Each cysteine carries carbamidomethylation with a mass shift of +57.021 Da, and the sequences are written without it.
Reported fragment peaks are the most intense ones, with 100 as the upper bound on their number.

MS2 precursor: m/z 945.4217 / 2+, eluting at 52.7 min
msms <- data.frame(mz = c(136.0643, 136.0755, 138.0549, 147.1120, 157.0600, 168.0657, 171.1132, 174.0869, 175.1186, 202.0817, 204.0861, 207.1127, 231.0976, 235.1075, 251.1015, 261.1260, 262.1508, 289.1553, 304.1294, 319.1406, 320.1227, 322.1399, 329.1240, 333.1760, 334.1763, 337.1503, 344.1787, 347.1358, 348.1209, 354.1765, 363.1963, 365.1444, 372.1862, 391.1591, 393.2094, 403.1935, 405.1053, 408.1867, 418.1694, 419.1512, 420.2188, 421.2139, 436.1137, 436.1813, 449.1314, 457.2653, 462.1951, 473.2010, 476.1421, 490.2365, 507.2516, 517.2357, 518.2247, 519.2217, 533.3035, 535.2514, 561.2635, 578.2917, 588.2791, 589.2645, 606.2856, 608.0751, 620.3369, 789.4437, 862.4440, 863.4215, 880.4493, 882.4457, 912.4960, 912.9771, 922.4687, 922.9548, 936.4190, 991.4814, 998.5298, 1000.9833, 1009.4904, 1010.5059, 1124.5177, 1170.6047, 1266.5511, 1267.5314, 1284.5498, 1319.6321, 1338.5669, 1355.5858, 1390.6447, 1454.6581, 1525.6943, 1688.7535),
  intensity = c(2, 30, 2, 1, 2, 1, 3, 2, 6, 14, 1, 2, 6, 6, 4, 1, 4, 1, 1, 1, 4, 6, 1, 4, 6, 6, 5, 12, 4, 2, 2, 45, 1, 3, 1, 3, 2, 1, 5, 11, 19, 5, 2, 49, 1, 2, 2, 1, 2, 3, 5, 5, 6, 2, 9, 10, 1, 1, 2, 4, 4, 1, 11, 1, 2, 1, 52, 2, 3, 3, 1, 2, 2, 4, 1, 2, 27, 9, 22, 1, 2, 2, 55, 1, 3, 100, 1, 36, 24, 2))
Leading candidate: NSYAVACDEPYSLGTSR [99%]
Chemical formula: C79H120N22O30S
Precursor error: +1.4 ppm
Explained intensity: 88%
Protein: Uncharacterized protein (100123179, A0A7M7G9G1)
Position in protein: 113-129
Observed mass: 1888.829 Da
Fragment assignments:
- y12, 1355.5858
- y11, 1284.5498
- y8, 880.4493
- b4, 436.1813
- b3, 365.1444
- y13, 1454.6581
- immonium Y, 136.0755
- y9, 1009.4904
- y14, 1525.6943
- y10, 1124.5177
- y4, 420.2188
- b2, 202.0817
- b3-18, 347.1358
- y6, 620.3369
- b4-17, 419.1512
- b5, 535.2514
- y5, 533.3035
- internal-SYA, 322.1399
- y1, 175.1186
- a3, 337.1503
- internal-YA, 235.1075
- internal-YAV, 334.1763
- b5-17, 518.2247
- b4-18, 418.1694
- a5, 507.2516
- b5-18, 517.2357
- internal-SY, 251.1015
- y2, 262.1508
- y9-18, 991.4814
- b3-17, 348.1209
- b6, 606.2856
- b6-17, 589.2645
- internal-AV, 171.1132
- y4-17, 403.1935
- y12-17, 1338.5669
- y3, 363.1963
- y11-17, 1267.5314
- precursor-18^2, 936.4190
- a2, 174.0869
- b6-18, 588.2791
- y15, 1688.7535
- internal-ACDE, 476.1421
- internal-YA-28, 207.1127
- internal-CDE, 405.1053
- y8-18, 862.4440
- internal-SYA-18, 304.1294
- y8-17, 863.4215
- a6, 578.2917
- a4, 408.1867

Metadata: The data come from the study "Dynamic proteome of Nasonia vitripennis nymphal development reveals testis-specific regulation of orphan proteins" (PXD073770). Organism: Nasonia vitripennis. Protease used: trypsin. MS used: Q Exactive HF.